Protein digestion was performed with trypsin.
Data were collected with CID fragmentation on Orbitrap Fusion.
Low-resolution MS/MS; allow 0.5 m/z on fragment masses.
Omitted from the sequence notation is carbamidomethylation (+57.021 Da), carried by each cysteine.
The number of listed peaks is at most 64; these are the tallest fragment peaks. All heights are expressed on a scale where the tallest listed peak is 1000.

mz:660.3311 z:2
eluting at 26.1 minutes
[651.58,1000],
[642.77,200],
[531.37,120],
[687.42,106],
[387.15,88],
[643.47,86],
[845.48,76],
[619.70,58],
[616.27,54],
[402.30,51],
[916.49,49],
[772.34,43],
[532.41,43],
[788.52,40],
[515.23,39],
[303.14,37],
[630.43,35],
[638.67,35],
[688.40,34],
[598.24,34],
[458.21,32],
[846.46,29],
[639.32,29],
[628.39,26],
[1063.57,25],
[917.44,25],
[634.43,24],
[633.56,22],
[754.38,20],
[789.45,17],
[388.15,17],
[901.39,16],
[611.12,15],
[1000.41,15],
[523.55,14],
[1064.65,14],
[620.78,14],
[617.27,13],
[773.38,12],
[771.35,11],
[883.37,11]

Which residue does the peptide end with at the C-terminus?
Residue: arginine (R).

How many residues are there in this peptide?
12 amino acid residues.

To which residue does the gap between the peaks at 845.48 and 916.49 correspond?
The separation is 71.01, consistent with alanine (A) at residue mass 71.04.

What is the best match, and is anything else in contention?
QQM[Oxidation]AGTGVEVQR (prob. 99%)

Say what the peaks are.
303.14 (y2), 387.15 (b3-NH3), 388.15 (b3-NH3 M+1), 402.30 (y3), 458.21 (b4-NH3), 515.23 (b5-NH3), 531.37 (y4), 616.27 (b6-NH3), 617.27 (b6-NH3 M+1), 630.43 (y5), 651.58 (precursor-H2O²⁺), 687.42 (y6), 688.40 (y6 M+1), 772.34 (b8-NH3), 773.38 (b8-NH3 M+1), 788.52 (y7), 845.48 (y8), 846.46 (y8 M+1), 901.39 (b9-NH3), 916.49 (y9), 917.44 (y9 M+1), 1063.57 (y10), 1064.65 (y10 M+1)